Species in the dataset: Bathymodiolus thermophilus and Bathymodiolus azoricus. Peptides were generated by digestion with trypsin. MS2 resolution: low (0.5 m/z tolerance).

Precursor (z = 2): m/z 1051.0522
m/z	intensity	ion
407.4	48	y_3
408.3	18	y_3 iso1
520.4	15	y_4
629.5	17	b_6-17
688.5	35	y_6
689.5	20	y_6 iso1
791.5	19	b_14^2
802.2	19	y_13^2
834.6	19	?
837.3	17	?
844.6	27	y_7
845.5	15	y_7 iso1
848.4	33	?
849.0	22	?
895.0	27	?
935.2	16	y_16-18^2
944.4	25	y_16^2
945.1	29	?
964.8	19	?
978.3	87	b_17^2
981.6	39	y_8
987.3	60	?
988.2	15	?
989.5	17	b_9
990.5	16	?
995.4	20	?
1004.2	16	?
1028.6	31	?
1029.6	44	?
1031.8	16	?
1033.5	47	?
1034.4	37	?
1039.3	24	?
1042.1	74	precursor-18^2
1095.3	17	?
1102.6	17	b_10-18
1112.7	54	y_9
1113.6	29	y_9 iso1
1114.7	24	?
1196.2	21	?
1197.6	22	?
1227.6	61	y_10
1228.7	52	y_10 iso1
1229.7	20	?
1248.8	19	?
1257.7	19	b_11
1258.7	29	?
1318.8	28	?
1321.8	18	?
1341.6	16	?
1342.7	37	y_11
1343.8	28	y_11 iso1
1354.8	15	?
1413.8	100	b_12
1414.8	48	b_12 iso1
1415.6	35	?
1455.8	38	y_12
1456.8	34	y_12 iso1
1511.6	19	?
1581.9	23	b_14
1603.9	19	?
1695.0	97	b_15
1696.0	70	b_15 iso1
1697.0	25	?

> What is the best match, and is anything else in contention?
TLVNAFLDDMHRPALPYK - 99%

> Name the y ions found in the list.
y3, y4, y6, y7, y8, y9, y10, y11, y12, y13 and y16.